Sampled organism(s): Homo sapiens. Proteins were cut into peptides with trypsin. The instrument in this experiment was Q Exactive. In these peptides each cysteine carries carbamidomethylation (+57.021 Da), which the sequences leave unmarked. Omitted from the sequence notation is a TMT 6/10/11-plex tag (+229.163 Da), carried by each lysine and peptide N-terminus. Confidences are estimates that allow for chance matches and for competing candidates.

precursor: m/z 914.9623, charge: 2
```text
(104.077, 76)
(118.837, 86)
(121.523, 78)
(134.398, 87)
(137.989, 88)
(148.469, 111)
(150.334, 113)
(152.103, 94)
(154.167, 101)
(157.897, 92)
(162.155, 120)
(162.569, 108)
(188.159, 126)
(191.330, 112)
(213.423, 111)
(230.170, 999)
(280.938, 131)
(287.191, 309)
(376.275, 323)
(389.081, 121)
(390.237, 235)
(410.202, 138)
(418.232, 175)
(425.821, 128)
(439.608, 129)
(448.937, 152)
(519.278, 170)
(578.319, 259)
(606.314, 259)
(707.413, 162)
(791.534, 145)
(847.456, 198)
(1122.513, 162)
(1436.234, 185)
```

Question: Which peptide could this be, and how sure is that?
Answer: GMTSLQCDTTEK
ID confidence: 0.99

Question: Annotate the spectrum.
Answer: cleaved tag at 230.17 | b1 at 287.19 | y1 at 376.28 | a2 at 390.24 | b2 at 418.23 | b3 at 519.28 | a4 at 578.32 | b4 at 606.31 | y4 at 707.41 | b6 at 847.46 | b8 at 1122.51

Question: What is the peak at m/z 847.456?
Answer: The m/z 847.456 peak is b6, meaning the first 6 residues (GMTSLQ), charge 1+.

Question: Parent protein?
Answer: DCN1-like protein 4 (DCUN1D4, Q92564), residues 164 to 175.

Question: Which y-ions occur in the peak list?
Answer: y1 and y4.